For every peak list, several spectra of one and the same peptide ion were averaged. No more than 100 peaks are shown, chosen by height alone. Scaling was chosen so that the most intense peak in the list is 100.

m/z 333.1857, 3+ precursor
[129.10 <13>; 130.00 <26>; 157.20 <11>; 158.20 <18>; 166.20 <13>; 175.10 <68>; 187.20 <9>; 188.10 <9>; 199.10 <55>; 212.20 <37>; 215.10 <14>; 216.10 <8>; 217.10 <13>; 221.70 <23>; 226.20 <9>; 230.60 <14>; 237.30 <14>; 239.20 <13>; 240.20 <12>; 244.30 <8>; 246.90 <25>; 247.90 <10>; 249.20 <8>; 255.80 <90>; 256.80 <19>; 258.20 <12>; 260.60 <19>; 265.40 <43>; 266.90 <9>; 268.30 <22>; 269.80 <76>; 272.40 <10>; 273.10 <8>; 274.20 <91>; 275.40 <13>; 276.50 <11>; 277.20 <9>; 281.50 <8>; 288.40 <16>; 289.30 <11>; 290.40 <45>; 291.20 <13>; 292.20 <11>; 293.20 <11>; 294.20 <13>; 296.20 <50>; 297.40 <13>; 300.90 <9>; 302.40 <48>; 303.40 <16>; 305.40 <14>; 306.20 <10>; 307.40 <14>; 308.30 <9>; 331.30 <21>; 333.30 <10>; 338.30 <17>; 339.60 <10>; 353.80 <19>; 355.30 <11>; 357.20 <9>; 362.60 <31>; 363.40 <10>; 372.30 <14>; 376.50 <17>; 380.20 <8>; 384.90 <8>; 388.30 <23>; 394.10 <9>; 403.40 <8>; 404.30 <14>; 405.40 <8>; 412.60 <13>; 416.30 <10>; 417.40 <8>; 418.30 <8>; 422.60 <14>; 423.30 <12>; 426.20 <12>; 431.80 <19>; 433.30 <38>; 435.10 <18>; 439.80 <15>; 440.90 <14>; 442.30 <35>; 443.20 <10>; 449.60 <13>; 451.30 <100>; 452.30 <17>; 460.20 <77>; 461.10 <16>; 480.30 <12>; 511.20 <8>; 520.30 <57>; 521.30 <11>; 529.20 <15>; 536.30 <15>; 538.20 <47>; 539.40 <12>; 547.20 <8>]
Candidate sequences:
- VHTLSEGVR - very high, 99%
Modifications: none; From protein: Probable diguanylate cyclase DgcQ (dgcQ, P76330); Position in protein: 344-352; Order not shown by the fragments: V1-L4, E6-G7
Annotation: 175.10 (y1), 230.60 (y4²⁺), 269.80 (b5²⁺), 274.20 (y2), 362.60 (b7²⁺), 403.40 (b8-H2O²⁺), 451.30 (b4), 452.30 (b4+i), 460.20 (y4), 461.10 (y4+i), 538.20 (b5), 547.20 (y5)

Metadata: Derived from Escherichia coli. Note that fragmentation was by CID. Fragments were measured at unit resolution, so match them within 0.5 m/z.